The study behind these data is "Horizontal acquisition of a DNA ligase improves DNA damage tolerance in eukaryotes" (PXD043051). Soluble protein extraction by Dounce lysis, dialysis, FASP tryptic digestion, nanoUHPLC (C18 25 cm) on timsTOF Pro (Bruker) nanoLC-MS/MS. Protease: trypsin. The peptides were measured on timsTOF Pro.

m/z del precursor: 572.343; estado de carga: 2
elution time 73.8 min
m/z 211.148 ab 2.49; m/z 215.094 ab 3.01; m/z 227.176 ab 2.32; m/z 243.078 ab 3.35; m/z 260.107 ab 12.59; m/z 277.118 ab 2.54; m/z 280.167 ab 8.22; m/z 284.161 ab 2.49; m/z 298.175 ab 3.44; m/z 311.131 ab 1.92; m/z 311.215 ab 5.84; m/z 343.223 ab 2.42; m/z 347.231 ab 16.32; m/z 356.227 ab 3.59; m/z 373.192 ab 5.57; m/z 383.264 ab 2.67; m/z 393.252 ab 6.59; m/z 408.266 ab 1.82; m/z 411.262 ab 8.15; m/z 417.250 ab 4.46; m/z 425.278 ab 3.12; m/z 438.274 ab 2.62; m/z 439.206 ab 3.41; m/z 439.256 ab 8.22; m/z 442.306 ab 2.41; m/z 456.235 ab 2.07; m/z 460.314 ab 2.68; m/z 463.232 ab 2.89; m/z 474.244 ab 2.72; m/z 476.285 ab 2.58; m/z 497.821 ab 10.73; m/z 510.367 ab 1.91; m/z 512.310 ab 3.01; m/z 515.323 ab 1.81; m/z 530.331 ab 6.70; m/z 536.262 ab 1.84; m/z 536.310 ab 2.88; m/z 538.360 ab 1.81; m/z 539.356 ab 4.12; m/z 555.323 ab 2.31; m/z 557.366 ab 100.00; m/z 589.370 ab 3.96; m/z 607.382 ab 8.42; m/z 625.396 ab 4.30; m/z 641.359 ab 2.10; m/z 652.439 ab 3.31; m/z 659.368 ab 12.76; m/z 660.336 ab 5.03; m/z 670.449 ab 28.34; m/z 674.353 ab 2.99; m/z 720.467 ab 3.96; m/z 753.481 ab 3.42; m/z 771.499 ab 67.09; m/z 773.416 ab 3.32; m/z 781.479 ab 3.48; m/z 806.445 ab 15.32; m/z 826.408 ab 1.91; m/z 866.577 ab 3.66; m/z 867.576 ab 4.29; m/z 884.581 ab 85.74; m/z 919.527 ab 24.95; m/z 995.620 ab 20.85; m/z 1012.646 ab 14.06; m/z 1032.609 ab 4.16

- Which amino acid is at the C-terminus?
  Lysine (K).

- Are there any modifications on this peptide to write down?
  Modifications to report: none.

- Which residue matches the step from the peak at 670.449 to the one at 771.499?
  The match is threonine (T): gap 101.050, residue mass 101.048.

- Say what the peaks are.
  y3 +SLK at 347.231, y4 +L at 460.314, y5 +P at 557.366, y6 +L at 670.449, y7 +T at 771.499, y8 +L at 884.581, y9 +Q at 1012.646, b2 +MQ at 260.107, b3 +L at 373.192, b4 +T at 474.244, y4-H2O at 442.306, y5-H2O at 539.356, y6-H2O at 652.439, y7-H2O at 753.481, y8-H2O at 866.577, y9-NH3 at 995.620, y9-H2O 2+ at 497.821, b2-NH3 at 243.078, b4-H2O at 456.235, internal PLS-H2O at 280.167, internal PLS at 298.175, internal LPLS at 411.262, internal LTLP at 425.278

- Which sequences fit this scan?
  MQLTLPLSLK
Conf.: 99%